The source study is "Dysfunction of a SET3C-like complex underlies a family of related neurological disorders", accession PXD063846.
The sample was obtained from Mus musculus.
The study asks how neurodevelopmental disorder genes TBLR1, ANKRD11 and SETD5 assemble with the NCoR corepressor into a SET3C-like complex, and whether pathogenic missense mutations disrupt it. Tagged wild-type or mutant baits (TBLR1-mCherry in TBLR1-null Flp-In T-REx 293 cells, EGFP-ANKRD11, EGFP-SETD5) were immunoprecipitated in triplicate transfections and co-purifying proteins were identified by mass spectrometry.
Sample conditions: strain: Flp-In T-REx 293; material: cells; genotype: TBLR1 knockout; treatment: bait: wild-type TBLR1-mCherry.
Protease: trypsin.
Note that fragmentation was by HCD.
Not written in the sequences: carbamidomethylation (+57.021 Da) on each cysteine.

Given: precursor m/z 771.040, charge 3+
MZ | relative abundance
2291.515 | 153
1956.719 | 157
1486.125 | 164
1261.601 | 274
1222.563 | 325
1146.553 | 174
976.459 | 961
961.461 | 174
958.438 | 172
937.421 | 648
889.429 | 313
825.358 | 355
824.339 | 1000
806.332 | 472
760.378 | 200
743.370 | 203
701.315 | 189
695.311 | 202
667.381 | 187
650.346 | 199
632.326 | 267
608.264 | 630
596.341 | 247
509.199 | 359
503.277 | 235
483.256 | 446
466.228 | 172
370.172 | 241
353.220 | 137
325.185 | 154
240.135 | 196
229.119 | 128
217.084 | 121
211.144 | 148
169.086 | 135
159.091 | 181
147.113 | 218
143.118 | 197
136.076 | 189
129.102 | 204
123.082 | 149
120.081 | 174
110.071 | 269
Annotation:
147.11 → y(1)
503.28 → y(4)
632.33 → y(5)
760.38 → y(6)
889.43 → y(7)
976.46 → y(8)
1146.55 → y(10)
1261.60 → y(11)
509.20 → b(4)
608.26 → b(5)
695.31 → b(6)
824.34 → b(7)
937.42 → b(8)
1222.56 → b(11)
129.10 → y(1)-H2O
743.37 → y(6)-NH3
958.44 → y(8)-H2O
806.33 → b(7)-H2O
217.08 → int. SE
229.12 → int. EV
110.07 → H immonium
Candidate: (+26)-SEHEVSEIIDGLSEQENLEK - moderate, 80%; alternatively something unlisted - very weak, 20%